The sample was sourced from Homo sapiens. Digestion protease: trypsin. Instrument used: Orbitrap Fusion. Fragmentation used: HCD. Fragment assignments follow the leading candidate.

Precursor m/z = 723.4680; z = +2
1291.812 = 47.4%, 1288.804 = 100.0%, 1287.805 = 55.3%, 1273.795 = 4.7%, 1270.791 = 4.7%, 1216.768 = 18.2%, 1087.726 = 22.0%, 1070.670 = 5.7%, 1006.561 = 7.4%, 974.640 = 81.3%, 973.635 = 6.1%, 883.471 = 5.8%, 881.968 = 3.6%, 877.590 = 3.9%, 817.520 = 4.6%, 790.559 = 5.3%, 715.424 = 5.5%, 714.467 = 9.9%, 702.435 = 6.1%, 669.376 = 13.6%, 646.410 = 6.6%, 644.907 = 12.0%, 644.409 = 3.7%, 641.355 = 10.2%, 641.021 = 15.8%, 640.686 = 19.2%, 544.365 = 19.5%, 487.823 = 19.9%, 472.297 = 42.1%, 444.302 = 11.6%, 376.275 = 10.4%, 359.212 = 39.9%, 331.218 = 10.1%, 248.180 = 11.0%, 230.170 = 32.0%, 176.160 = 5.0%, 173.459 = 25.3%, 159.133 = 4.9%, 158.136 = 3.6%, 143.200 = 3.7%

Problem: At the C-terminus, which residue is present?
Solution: K, that is, lysine.

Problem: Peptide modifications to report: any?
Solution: Yes. What should be reported: a TMT 6/10/11-plex tag on the N-terminus, a TMT 6/10/11-plex tag on K6 and a TMT 6/10/11-plex tag on K7.

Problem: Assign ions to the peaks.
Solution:
376.275 y1
790.559 y3
877.590 y4
974.640 y5
487.823 y5^2
1087.726 y6
544.365 y6^2
359.212 b1
472.297 b2
1070.670 b6
331.218 a1
444.302 a2
714.467 precursor-18^2
230.170 tag ion

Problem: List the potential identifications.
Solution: [TMT6plex]-ELPSGK[TMT6plex]K[TMT6plex] [99%]